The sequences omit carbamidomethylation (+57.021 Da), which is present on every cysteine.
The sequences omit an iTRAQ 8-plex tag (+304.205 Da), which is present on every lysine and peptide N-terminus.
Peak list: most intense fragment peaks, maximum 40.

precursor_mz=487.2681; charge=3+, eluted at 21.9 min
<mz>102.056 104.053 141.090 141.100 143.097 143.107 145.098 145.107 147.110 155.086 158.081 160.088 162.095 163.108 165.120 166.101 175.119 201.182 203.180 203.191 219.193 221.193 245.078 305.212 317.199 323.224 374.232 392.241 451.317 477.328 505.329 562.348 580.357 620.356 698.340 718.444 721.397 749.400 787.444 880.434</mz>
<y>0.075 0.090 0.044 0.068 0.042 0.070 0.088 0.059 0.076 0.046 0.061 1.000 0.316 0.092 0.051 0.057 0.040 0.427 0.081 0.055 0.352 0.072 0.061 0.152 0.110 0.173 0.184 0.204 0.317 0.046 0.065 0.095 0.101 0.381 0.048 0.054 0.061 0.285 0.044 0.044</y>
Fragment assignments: [(451.32, "y1"), (580.36, "y2"), (392.24, "b1"), (505.33, "b2"), (620.36, "b3"), (749.40, "b4"), (880.43, "b5"), (562.35, "y2-18"), (477.33, "a2"), (721.40, "a4"), (102.06, "imm E"), (104.05, "imm M"), (305.21, "tag ion")]
Sequence: SLDEMEK (0.99)
Mods: only the fixed ones
Elemental formula: C48[13C]14H106N14[15N]2O21S
Protein: Splicing factor, proline- and glutamine-rich (Sfpq, Q8VIJ6)
Residues: 488-494
Organism: Mus musculus

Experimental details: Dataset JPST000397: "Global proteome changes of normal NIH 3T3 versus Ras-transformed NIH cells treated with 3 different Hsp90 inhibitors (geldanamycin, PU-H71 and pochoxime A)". The sample was sourced from Mus musculus. Recorded for this sample: material: cultured fibroblast cells; time: 24 h treatment; medium: DMEM with 10% fetal bovine serum; mixed in run: normal NIH-3T3 and Ras-transformed NIH-3T3 cells treated with vehicle (DMSO), geldanamycin, PU-H71 or pochoxime A. Protein cleavage by trypsin. Mass spectrometer used: TripleTOF 5600.